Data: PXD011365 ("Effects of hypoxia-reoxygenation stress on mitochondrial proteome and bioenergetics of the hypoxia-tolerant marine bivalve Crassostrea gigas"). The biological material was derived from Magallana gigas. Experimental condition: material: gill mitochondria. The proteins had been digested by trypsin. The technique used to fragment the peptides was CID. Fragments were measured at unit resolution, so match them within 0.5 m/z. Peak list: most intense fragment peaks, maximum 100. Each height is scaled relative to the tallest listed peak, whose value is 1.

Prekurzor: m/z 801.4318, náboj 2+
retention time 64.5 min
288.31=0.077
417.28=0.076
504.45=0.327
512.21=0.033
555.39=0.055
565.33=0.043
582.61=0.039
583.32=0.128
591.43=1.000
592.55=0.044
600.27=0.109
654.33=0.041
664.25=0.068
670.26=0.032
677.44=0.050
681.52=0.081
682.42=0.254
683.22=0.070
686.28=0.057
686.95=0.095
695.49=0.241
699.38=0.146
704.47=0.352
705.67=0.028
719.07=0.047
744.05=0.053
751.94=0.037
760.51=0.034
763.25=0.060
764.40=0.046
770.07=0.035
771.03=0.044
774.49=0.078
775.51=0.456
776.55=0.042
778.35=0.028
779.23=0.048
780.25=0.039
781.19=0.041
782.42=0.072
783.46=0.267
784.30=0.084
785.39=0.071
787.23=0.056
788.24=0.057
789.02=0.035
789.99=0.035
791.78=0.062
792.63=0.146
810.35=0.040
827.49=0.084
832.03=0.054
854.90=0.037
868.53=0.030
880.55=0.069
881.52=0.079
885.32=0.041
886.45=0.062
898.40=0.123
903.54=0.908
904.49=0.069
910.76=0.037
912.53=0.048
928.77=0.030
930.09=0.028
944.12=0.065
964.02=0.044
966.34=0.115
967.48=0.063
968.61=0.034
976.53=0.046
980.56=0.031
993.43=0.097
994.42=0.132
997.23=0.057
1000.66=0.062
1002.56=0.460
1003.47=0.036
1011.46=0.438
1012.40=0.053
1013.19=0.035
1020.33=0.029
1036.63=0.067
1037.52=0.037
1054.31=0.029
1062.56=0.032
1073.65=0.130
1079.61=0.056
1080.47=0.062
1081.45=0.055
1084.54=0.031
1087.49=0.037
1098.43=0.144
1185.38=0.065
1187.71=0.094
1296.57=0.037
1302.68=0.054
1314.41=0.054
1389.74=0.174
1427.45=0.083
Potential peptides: {"LVSDNAVQALSSELR": "99%"}
Mass error: +4.4 ppm
Explained intensity: 63%
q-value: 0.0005
Observed mass: 1600.849 Da
What each peak is: 288.31: y2; 417.28: y3; 504.45: y4; 591.43: y5; 704.47: y6; 775.51: y7; 903.54: y8; 1002.56: y9; 1073.65: y10; 1187.71: y11; 1302.68: y12; 1389.74: y13; 695.49: y13++; 600.27: b6; 699.38: b7; 827.49: b8; 898.40: b9; 1011.46: b10; 512.21: b5-NH3; 583.32: b6-NH3; 681.52: b7-H2O; 682.42: b7-NH3; 810.35: b8-NH3; 880.55: b9-H2O; 881.52: b9-NH3; 993.43: b10-H2O; 792.63: precursor-H2O++; 592.55: y5 isotope; 705.67: y6 isotope; 776.55: y7 isotope; 904.49: y8 isotope; 1003.47: y9 isotope; 1012.40: b10 isotope